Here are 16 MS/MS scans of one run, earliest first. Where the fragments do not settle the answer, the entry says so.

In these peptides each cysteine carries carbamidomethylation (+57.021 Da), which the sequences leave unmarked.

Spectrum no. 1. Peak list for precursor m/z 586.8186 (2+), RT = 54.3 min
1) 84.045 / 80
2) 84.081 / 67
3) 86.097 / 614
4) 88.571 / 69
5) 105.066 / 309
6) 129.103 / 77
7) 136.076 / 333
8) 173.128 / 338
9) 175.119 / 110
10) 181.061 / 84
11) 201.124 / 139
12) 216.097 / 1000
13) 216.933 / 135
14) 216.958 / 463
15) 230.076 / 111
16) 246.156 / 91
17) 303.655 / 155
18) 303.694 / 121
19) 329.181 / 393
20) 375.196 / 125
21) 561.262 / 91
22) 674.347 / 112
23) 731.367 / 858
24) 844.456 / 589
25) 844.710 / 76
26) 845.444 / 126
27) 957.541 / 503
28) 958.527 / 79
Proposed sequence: SQLLGLADEAR - 0.99
Modifications: none | Formula: C49H85N15O18 | Error: +2.5 ppm | Matched intensity: 63%
Fragment annotation:
84.045 → E-H2O immonium
86.097 → L/I immonium
175.119 → y1
216.097 → b2
246.156 → y2
329.181 → b3
375.196 → y3
561.262 → y5
674.347 → y6
731.367 → y7
844.456 → y8
957.541 → y9

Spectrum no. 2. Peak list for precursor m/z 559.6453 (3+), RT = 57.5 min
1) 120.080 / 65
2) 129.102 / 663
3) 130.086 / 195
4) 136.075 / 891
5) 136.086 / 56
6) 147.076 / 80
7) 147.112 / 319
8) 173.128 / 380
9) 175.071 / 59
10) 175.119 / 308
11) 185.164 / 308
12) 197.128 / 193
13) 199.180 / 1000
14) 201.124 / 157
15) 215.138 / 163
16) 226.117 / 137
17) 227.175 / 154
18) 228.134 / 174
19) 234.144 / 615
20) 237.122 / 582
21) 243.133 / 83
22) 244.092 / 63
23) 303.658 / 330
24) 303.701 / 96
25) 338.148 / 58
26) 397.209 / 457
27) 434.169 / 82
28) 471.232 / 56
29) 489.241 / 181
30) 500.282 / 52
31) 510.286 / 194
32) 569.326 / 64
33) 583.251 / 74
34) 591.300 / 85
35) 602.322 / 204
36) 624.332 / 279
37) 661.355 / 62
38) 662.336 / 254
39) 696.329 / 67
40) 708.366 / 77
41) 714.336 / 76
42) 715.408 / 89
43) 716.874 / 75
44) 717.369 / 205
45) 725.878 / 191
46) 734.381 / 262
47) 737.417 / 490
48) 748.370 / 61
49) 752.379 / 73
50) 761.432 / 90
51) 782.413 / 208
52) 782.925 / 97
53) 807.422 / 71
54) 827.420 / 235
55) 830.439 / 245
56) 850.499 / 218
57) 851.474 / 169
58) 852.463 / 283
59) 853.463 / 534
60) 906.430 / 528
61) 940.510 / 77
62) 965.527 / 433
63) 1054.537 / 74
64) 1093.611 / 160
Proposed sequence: IIENNKDILNLYSK - 0.99
Modifications: none | Formula: C75H125N19O24 | Error: -0.2 ppm | Matched intensity: 53%
Fragment annotation:
129.102 → y1-H2O
130.086 → y1-NH3
136.075 → Y immonium
147.112 → y1
199.180 → a2
215.138 → int(IE-CO)
227.175 → b2
228.134 → int(LN)
234.144 → y2
243.133 → int(IE)
244.092 → int(EN)
397.209 → y3
510.286 → y4
624.332 → y5
661.355 → y11++
716.874 → y12-H2O++
717.369 → y12-NH3++
725.878 → y12++
737.417 → y6
782.413 → y13++
827.420 → b7
850.499 → y7
940.510 → b8
965.527 → y8
1093.611 → y9

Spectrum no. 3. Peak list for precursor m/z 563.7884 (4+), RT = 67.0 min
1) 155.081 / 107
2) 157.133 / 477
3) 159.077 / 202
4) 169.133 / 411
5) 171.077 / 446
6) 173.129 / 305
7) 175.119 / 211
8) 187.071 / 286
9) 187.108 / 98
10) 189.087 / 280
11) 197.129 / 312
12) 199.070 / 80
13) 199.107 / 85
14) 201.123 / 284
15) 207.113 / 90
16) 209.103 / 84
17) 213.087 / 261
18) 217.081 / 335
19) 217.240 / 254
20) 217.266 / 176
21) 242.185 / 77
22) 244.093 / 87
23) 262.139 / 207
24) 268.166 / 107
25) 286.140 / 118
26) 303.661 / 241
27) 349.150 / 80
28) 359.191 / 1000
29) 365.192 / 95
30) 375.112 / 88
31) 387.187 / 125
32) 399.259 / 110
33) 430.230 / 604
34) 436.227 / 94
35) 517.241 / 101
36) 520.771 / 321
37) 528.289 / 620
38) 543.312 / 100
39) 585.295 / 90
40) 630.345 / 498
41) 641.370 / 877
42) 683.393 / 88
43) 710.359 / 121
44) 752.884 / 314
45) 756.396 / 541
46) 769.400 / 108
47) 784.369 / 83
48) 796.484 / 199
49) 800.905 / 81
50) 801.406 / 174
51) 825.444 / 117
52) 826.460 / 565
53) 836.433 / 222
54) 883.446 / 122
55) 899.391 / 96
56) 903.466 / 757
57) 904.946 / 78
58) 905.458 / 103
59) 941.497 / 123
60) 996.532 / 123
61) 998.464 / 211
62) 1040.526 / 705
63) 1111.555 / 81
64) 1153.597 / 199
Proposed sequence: TDAGVHAYGQVIHFDLPQQR - 0.99
Modifications: none | Formula: C100H150N30O30 | Error: +4.9 ppm | Matched intensity: 35%
Fragment annotation:
175.119 → y1
189.087 → a2
199.070 → b2-H2O
217.081 → b2
244.093 → int(DAG)
349.150 → int(YGQ)
365.192 → int(AGVH)
520.771 → y8++
528.289 → y4
641.370 → y5
756.396 → y6
800.905 → y13++
836.433 → y14++
903.466 → y7
1040.526 → y8
1153.597 → y9

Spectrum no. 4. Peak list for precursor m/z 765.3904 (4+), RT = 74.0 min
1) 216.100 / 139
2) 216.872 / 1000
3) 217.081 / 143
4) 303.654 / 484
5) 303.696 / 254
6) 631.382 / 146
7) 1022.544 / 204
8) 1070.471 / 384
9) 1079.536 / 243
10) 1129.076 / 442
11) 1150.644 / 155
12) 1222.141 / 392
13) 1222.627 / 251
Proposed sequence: ASQSEISVVNQEHEQEIKDYIDQIKK - 0.60; alternatively something unlisted - 0.40
Fragment annotation:
631.382 → y5
1022.544 → y8
1079.536 → y17++
1129.076 → y18++
1150.644 → y9
1222.141 → y20++

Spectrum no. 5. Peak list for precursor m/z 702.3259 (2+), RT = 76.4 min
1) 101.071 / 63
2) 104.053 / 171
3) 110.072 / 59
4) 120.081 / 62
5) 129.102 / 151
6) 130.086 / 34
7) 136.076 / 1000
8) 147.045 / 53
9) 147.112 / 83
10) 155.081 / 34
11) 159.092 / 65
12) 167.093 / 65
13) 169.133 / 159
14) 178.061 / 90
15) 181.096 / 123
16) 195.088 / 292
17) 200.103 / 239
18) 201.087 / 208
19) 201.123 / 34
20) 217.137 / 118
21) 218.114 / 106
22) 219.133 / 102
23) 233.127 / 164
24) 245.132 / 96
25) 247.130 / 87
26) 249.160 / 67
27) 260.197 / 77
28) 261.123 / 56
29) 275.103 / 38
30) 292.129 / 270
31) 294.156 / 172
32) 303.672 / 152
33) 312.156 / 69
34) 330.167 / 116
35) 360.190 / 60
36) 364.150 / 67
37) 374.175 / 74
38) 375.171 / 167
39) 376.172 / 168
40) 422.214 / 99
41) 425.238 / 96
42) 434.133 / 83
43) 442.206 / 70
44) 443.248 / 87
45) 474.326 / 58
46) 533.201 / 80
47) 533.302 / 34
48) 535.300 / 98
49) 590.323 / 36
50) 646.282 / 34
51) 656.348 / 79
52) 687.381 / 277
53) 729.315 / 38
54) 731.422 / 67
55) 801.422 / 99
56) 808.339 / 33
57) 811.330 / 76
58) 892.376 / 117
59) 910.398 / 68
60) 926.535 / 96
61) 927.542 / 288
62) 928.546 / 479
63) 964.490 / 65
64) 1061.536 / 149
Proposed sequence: YTICSGEVIYQA - 0.90
Modifications: only the fixed ones | Formula: C62H94N14O21S | Error: -4.7 ppm | Matched intensity: 28%
Fragment annotation:
101.071 → Q immonium
136.076 → Y immonium
200.103 → y2-H2O
201.087 → y2-NH3
218.114 → y2
360.190 → b3-H2O
364.150 → y3-NH3
375.171 → int(TIC)
434.133 → int(CSGE)
811.330 → b7
892.376 → b8-H2O
910.398 → b8

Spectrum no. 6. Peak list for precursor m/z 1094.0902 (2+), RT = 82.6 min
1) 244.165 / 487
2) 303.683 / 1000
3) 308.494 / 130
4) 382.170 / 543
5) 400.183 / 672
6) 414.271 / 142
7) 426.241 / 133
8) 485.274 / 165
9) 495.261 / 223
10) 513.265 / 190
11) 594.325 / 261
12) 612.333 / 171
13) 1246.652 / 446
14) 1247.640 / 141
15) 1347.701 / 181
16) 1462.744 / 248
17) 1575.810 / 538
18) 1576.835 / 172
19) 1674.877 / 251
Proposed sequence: SPNTIVLDTPVAHAEDLGLPK - 0.90
Modifications: none | Formula: C97H159N25O32 | Error: +3.4 ppm | Matched intensity: 64%
Fragment annotation:
244.165 → y2
382.170 → b4-H2O
400.183 → b4
414.271 → y4
495.261 → b5-H2O
513.265 → b5
594.325 → b6-H2O
612.333 → b6
1347.701 → y13
1462.744 → y14
1575.810 → y15
1674.877 → y16

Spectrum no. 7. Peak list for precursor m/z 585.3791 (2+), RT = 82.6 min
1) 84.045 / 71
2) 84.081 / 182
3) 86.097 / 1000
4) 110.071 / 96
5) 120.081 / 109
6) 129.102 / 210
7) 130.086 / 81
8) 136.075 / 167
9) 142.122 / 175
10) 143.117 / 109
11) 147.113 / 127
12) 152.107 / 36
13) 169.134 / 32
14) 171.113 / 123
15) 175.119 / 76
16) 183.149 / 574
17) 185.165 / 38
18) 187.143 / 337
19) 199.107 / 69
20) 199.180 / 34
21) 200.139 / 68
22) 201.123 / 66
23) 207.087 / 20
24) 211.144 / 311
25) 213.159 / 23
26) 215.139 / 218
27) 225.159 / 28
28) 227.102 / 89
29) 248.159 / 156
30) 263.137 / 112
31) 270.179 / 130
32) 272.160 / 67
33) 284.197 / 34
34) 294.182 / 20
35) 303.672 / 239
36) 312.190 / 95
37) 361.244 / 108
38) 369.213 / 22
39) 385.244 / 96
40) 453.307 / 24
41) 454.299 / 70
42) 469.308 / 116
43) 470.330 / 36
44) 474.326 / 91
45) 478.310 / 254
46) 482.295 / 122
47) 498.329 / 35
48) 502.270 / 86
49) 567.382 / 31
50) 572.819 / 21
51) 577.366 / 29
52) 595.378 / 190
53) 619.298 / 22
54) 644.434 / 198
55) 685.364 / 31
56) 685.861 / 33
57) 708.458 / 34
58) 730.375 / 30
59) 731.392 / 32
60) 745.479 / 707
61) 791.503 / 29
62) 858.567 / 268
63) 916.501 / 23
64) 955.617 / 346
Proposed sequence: ITPLTGLILTK - 0.99
Modifications: none | Formula: C55H100N12O15 | Error: +0.5 ppm | Matched intensity: 74%
Fragment annotation:
84.081 → K-NH3 immonium
86.097 → L/I immonium
129.102 → y1-H2O
130.086 → y1-NH3
143.117 → int(GL-CO)
147.113 → y1
171.113 → int(GL)
183.149 → int(PL-CO)
187.143 → a2
199.107 → int(TP)
211.144 → int(PL)
215.139 → b2
248.159 → y2
272.160 → int(LTG)
284.197 → a3
294.182 → b3-H2O
312.190 → b3
361.244 → y3
369.213 → int(PLTG)
385.244 → int(LTGL)
469.308 → y9-H2O++
474.326 → y4
478.310 → y9++
482.295 → int(PLTGL)
595.378 → int(PLTGLI)
644.434 → y6
745.479 → y7
791.503 → b8-H2O
858.567 → y8
955.617 → y9

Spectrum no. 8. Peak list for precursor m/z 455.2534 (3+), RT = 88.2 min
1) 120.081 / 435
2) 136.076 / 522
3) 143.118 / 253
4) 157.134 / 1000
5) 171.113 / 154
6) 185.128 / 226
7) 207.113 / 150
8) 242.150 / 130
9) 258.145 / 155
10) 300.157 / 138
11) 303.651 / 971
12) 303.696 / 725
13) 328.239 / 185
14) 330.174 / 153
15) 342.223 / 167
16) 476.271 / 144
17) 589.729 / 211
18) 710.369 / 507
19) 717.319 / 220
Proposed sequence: AVALDAISFSIEK - 0.90
Modifications: none | Formula: C62H102N14O20 | Error: -0.8 ppm | Matched intensity: 30%
Fragment annotation:
120.081 → F immonium
143.118 → a2
171.113 → b2
242.150 → b3
258.145 → y2-H2O
300.157 → int(ALD)
476.271 → y4
710.369 → y6

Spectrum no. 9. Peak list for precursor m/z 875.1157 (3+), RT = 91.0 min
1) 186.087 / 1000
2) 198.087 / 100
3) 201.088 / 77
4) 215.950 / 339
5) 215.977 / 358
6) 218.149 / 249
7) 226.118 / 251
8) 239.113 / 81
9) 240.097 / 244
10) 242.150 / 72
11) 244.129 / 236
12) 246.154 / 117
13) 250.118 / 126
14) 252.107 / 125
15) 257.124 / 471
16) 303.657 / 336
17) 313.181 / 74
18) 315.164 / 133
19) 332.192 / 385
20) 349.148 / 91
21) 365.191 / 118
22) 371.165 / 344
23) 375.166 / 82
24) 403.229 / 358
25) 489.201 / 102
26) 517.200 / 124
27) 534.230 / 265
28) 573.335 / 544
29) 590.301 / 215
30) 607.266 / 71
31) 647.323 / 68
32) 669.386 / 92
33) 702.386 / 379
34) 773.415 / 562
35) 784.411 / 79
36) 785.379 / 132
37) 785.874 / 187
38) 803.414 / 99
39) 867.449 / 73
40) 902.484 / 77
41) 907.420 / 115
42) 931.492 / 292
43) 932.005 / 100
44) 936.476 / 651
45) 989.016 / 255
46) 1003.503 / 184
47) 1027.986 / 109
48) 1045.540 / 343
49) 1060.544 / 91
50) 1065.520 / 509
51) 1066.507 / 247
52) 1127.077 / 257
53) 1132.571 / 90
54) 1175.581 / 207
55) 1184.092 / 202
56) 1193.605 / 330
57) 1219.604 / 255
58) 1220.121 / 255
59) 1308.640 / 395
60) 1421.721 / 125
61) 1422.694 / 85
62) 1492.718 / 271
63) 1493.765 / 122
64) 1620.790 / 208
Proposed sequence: NAANYIDKLQALDKEYAEGLANAK - 0.99
Modifications: none | Formula: C115H183N31O39 | Error: -1.4 ppm | Matched intensity: 62%
Fragment annotation:
186.087 → b2
201.088 → int(AE)
218.149 → y2
239.113 → b3-H2O
240.097 → b3-NH3
242.150 → int(LQ)
244.129 → int(DK)
257.124 → b3
315.164 → y3-NH3
332.192 → y3
349.148 → int(ANY)
371.165 → b4
403.229 → y4
517.200 → b5-NH3
534.230 → b5
573.335 → y6
647.323 → b6
702.386 → y7
773.415 → y8
867.449 → y16++
931.492 → y17++
936.476 → y9
989.016 → y18++
1003.503 → b9
1065.520 → y10
1127.077 → y20++
1175.581 → y21-NH3++
1193.605 → y11
1308.640 → y12
1421.721 → y13

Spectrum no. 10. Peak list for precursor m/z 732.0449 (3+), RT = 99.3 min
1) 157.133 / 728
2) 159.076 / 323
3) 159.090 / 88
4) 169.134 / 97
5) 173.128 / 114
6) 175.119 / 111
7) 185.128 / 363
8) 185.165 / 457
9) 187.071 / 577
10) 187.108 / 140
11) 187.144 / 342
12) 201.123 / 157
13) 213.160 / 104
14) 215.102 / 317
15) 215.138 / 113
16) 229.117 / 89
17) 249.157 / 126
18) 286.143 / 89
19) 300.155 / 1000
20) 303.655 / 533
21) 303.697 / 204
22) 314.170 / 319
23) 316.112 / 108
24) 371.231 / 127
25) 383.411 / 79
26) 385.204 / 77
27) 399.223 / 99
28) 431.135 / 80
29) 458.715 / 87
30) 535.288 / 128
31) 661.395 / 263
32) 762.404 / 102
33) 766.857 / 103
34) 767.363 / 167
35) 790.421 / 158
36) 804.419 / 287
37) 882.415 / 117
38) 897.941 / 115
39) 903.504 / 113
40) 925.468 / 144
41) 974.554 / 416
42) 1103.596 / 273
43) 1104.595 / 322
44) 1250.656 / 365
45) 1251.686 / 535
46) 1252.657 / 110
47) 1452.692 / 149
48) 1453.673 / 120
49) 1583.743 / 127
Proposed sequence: AIDVVIMGNQDLYNIMKEK - 0.90
Modifications: none | Formula: C96H160N24O30S2 | Error: -2.0 ppm | Matched intensity: 28%
Fragment annotation:
157.133 → a2
185.128 → b2
300.155 → b3
314.170 → int(DVV)
399.223 → b4
535.288 → y4
762.404 → y6
925.468 → y7
1452.692 → y12
1583.743 → y13

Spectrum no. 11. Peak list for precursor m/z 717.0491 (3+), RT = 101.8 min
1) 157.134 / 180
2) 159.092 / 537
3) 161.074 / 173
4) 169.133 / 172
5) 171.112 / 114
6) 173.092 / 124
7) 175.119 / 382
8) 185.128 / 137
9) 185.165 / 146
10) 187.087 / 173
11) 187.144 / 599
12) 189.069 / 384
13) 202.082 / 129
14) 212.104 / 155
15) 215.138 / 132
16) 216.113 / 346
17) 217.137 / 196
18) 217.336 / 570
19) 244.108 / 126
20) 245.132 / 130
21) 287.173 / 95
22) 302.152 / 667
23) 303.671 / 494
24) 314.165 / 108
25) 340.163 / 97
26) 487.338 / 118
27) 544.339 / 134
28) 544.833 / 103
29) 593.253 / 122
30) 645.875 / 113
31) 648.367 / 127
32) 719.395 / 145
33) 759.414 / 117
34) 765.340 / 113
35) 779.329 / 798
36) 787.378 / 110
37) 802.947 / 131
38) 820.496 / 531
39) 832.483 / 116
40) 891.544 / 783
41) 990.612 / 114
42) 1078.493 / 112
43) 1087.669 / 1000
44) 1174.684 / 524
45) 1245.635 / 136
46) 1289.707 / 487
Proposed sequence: GMLMLSGGIDSPVAGYLALKR - 0.90
Modifications: none | Formula: C95H161N25O27S2 | Error: -8.4 ppm | Matched intensity: 50%
Fragment annotation:
157.134 → int(LA-CO)
161.074 → a2
171.112 → int(GI)
175.119 → y1
185.128 → int(LA)
189.069 → b2
202.082 → int(SGG)
217.137 → int(ML-CO)
245.132 → int(ML)
302.152 → b3
487.338 → y4
544.339 → y10++
820.496 → y7
891.544 → y8
990.612 → y9
1087.669 → y10
1174.684 → y11
1289.707 → y12

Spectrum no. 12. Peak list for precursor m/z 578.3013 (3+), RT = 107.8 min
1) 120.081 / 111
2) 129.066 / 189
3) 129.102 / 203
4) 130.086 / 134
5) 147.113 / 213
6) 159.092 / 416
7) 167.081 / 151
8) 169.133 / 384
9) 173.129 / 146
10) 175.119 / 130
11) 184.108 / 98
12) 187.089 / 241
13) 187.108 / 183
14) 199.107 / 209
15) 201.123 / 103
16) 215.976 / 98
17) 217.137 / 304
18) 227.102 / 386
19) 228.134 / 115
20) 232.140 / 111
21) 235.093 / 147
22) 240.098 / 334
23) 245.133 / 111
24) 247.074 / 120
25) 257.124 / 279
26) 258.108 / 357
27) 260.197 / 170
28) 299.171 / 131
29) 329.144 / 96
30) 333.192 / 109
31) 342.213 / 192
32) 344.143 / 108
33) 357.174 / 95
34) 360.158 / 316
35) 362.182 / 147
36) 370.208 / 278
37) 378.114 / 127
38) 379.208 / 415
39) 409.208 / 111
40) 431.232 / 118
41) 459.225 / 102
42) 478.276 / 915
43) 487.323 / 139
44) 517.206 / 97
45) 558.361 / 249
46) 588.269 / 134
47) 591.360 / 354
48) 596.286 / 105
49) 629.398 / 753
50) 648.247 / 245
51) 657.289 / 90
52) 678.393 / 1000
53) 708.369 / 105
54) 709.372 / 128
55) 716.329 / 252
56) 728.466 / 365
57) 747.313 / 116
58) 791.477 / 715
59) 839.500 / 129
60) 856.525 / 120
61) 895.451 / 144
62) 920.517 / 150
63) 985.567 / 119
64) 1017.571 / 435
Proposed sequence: LMDVEQPELSIVFGR - 0.99
Modifications: none | Formula: C77H125N19O24S | Error: -2.6 ppm | Matched intensity: 41%
Fragment annotation:
120.081 → F immonium
175.119 → y1
217.137 → a2
232.140 → y2
245.133 → b2
344.143 → int(DVE)
357.174 → int(VEQ)
360.158 → b3
362.182 → y3-NH3
379.208 → y3
431.232 → a4
459.225 → b4
478.276 → y4
588.269 → b5
591.360 → y5
678.393 → y6
716.329 → b6
791.477 → y7
920.517 → y8
1017.571 → y9
Probably mixed in: MMDAAAGVEQVAANIIK (3+), giving y1 147.113, y2 260.197, b3 378.114, y4 487.323, y5 558.361, y6 629.398, b7 648.247, y7 728.466, b8 747.313, y8 856.525, y9 985.567

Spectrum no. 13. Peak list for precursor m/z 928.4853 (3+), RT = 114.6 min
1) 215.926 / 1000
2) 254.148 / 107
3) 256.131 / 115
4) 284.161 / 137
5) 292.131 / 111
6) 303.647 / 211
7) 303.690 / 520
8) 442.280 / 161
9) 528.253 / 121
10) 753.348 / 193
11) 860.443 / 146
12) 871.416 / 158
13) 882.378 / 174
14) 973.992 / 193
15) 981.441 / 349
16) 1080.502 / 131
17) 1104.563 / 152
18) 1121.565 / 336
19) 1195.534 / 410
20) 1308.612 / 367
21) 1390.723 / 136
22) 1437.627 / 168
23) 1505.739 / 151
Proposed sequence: LTSFGAFIDLGGVDGLVHITELSHER - 0.60; alternatively something unlisted - 0.40
Fragment annotation:
284.161 → b3-H2O
528.253 → y4
753.348 → y6-NH3
871.416 → y7
973.992 → y18++
1104.563 → b11-H2O
1121.565 → y9
1390.723 → y12
1505.739 → y13

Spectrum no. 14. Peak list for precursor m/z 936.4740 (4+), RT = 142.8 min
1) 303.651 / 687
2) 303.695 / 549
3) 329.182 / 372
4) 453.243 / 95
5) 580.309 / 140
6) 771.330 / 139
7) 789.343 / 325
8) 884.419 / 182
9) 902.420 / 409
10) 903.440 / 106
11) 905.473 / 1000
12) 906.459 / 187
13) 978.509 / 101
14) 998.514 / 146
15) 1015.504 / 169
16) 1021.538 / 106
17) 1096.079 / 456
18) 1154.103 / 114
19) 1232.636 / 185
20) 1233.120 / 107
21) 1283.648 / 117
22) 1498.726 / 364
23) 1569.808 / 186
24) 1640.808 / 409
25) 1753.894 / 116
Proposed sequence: QMETGELIIYTSADPVLQIAAHEDVIPLDELYR - 0.90
Modifications: none | Formula: C167H264N40O55S | Error: -3.8 ppm | Matched intensity: 62%
Fragment annotation:
453.243 → y7++
580.309 → y4
771.330 → b7-H2O
789.343 → b7
884.419 → b8-H2O
902.420 → b8
905.473 → y7
1015.504 → b9
1096.079 → y19++
1232.636 → y10
1498.726 → y12
1569.808 → y13
1640.808 → y14
1753.894 → y15

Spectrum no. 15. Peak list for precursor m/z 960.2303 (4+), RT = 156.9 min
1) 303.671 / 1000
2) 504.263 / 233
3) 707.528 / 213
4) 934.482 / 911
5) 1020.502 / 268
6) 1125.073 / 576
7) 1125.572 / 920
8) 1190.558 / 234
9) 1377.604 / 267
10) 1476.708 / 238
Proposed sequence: DFNEEIASVEKDVLPIIENFDTQEKPFSVLEDK - 0.60; alternatively something unlisted - 0.40
Fragment annotation:
504.263 → y4
934.482 → y8
1125.073 → y19++
1125.572 → y19++ 13C
1377.604 → b12
1476.708 → b13

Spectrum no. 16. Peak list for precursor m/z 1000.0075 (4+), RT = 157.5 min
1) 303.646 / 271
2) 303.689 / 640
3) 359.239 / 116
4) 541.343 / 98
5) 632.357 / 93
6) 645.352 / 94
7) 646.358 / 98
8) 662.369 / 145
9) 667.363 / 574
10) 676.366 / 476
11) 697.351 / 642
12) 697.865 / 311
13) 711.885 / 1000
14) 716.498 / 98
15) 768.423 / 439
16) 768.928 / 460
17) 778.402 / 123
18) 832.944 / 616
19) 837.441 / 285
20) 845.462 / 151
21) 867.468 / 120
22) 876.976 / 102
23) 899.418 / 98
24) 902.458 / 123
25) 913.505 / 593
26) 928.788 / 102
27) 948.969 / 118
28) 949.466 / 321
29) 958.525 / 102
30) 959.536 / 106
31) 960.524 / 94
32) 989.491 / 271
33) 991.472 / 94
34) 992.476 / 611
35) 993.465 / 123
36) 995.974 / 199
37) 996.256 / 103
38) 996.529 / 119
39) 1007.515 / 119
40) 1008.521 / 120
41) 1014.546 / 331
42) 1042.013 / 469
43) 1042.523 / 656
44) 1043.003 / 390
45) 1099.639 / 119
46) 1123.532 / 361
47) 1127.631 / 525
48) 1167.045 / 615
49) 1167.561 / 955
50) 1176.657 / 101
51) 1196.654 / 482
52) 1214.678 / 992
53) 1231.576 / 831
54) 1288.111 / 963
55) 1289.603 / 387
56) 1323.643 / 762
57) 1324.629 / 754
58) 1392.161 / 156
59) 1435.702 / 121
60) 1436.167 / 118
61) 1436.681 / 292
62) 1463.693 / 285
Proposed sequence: RTVALSGLDTLSHALESYVSVMASDFTRPWSMEAIR - 0.90
Modifications: none | Formula: C175H278N48O55S2 | Error: +3.4 ppm | Matched intensity: 67%
Fragment annotation:
359.239 → y3
541.343 → b5
667.363 → b13-H2O++
676.366 → b13++
697.351 → y11++
711.885 → b14++
768.423 → b15++
768.928 → b15++ 13C
832.944 → b16++
867.468 → b17-H2O++
899.418 → y15++
913.505 → b9
948.969 → y16++
949.466 → b18-NH3++
989.491 → y8
992.476 → y17++
996.529 → b10-H2O
1007.515 → b19++
1014.546 → b10
1042.013 → y18++
1042.523 → b20-NH3++
1099.639 → a11
1123.532 → y19++
1127.631 → b11
1167.045 → y20++
1196.654 → b12-H2O
1214.678 → b12
1231.576 → y21++
1288.111 → y22++
1323.643 → y23++
1392.161 → y24++
1435.702 → y25++

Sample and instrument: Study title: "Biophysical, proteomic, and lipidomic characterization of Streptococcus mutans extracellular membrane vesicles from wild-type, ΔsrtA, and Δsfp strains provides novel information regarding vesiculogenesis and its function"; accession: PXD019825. The sample was prepared from Streptococcus mutans serotype C. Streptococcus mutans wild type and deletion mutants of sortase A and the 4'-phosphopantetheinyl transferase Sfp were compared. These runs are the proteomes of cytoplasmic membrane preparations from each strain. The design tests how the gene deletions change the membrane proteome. The sample: material: cytoplasmic membrane; medium: Terleckyj defined medium; genotype: wild type. Protease for the digest: trypsin. Data were collected on Q Exactive HF.